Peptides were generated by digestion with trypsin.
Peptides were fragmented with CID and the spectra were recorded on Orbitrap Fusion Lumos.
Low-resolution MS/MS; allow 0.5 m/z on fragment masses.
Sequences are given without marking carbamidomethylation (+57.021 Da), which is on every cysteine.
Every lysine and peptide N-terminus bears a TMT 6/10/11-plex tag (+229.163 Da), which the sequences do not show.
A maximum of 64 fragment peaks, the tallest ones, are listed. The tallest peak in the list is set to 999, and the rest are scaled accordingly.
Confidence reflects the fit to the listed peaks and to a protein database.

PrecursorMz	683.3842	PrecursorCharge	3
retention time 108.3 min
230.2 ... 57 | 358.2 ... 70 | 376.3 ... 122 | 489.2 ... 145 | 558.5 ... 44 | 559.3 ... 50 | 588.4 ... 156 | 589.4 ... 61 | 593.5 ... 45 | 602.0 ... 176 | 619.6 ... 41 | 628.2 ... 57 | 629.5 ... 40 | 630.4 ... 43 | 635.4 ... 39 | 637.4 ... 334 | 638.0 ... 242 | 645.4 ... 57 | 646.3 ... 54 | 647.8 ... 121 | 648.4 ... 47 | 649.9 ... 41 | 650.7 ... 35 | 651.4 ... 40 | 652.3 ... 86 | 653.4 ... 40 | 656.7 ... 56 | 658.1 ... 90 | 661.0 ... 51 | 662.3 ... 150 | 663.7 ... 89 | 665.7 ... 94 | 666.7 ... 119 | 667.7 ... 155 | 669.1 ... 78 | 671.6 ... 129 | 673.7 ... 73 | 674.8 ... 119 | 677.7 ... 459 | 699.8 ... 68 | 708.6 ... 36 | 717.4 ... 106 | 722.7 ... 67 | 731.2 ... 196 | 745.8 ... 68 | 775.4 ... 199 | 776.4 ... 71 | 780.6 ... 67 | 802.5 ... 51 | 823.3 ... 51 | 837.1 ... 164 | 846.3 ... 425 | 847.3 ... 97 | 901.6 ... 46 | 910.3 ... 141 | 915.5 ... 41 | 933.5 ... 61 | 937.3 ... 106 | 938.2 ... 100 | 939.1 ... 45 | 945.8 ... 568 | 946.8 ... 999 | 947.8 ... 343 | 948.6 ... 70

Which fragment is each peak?
376.3  y1 +K
489.2  y2 +L
588.4  y3 +V
717.4  y4 +E
637.4  y9++
802.5  y12++ +NSE
559.3  b3 +QSN
775.4  b5 +SE
933.5  b7 +AS
666.7  b10++ +LRE
731.2  b11++ +E
602.0  y8++ or b9++
837.1  b13++ or y13-H2O++
846.3  b6 or y13++
677.7  p-H2O+++
589.4  y3 iso1
776.4  b5 iso1

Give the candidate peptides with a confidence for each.
QSNSEASLREEVLK
ID confidence: very strong, 99%

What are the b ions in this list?
b3, b5, b7, b10 and b11.

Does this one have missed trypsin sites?
The count is 1, after R9.

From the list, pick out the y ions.
y1, y2, y3, y4, y9 and y12.

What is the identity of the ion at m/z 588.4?
That's y3 at m/z 588.4, in other words the last 3 residues (VLK), charge 1+.